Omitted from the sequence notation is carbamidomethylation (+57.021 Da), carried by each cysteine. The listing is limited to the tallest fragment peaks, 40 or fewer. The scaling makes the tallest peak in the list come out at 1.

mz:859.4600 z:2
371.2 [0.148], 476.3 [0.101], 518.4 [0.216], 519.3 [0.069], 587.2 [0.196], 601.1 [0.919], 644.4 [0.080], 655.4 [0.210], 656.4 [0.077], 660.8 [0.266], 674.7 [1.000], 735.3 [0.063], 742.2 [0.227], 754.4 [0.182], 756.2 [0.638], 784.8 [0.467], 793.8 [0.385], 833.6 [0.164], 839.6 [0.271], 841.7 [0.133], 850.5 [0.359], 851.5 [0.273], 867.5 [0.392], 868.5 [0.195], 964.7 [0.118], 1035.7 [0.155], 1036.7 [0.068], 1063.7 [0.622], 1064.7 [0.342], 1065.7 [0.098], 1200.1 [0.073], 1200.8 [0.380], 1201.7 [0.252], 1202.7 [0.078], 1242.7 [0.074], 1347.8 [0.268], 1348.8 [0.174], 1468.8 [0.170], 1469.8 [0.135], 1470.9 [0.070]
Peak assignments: [(674.7, "b11^2"), (601.1, "b10^2"), (756.2, "b12^2"), (1063.7, "b9"), (867.5, "b7"), (1200.8, "b10"), (850.5, "parent-18^2"), (1064.7, "b9 iso1"), (851.5, "y7"), (839.6, "a7"), (1347.8, "b11"), (1201.7, "b10 iso1"), (518.4, "y4"), (655.4, "y5"), (868.5, "b7 iso1"), (754.4, "b6 or y6"), (1348.8, "b11 iso1"), (1468.8, "y12"), (833.6, "y7-18"), (1035.7, "a9"), (371.2, "y3"), (1469.8, "y12 iso1"), (964.7, "y8"), (476.3, "b4"), (656.4, "y5 iso1"), (1242.7, "y10"), (519.3, "y4 iso1"), (735.3, "y12^2")]
Proposed peptide: SR(+6.02)PEFMLPVHFYGK(+4.03) (0.99)
Molecular formula: C75[13C]6H114[2H]4N20O19S
Mass error: -0.0 ppm
Intensity explained: 79%
Bond coverage: 8 of 13
Protein match: Glycogen phosphorylase, liver form (PYGL, P06737)
Position in protein: 193-206
Species: Homo sapiens
Precursor neutral mass: 1716.905 Da
Residues the ladder does not order: S1-R2, P3-E4, F5-M6, P8-V9, G13-K14

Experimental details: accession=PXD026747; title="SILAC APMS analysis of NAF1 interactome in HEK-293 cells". Sample from Homo sapiens. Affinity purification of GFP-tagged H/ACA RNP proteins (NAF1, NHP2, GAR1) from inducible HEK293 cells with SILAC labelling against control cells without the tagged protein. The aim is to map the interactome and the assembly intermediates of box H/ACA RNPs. Experimental condition: strain: Flp-In T-REx 293; material: cells; time: 3 h induction. The enzyme used for digestion was trypsin. Note that the instrument was LTQ Orbitrap Elite. Fragment tolerance: 0.5 m/z.